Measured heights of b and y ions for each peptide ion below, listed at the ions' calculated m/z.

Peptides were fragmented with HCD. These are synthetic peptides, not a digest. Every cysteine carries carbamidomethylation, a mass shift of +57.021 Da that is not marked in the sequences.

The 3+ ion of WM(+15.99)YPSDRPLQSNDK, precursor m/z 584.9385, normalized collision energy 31
147.11|10 = y1
262.14|5 = y2
334.12|19 = b2
376.18|3 = y3
401.21|2 = y7^2+
463.21|7 = y4
479.26|5 = y8^2+
497.19|2 = b3
536.77|2 = y9^2+
580.29|9 = y10^2+
591.27|2 = y5
628.82|100 = y11^2+
710.35|79 = y12^2+
783.86|29 = y13^2+
801.41|7 = y7
957.51|6 = y8
1072.54|1 = y9
1159.57|4 = y10
1256.62|6 = y11

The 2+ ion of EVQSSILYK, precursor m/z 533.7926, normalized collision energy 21
147.11|17 = y1
229.12|21 = b2
310.18|29 = y2
357.18|6 = b3
419.74|49 = y7^2+
423.26|30 = y3
444.21|1 = b4
469.27|6 = y8^2+
536.34|16 = y4
623.38|29 = y5
644.33|3 = b6
710.41|100 = y6
757.41|1 = b7
838.47|62 = y7

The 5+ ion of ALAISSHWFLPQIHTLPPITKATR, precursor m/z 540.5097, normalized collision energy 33
175.12|11 = y1
185.13|100 = b2
238.15|6 = y4^2+
256.17|19 = b3
276.17|8 = y2
288.68|20 = y5^2+
347.20|48 = y3
393.75|5 = y7^2+
412.25|22 = y11^3+
442.27|82 = y8^2+
449.94|4 = y12^3+
475.30|38 = y4
498.81|6 = y9^2+
524.98|26 = y14^3+
549.34|9 = y10^2+
562.67|4 = y15^3+
576.35|97 = y5
617.87|20 = y11^2+
689.43|12 = y6
719.41|7 = y18^3+
777.43|6 = y20^3+
786.48|22 = y7
786.96|30 = y14^2+
843.51|10 = y15^2+
883.54|50 = y8
917.04|8 = y16^2+
996.62|11 = y9
1010.08|5 = y17^2+
1097.67|9 = y10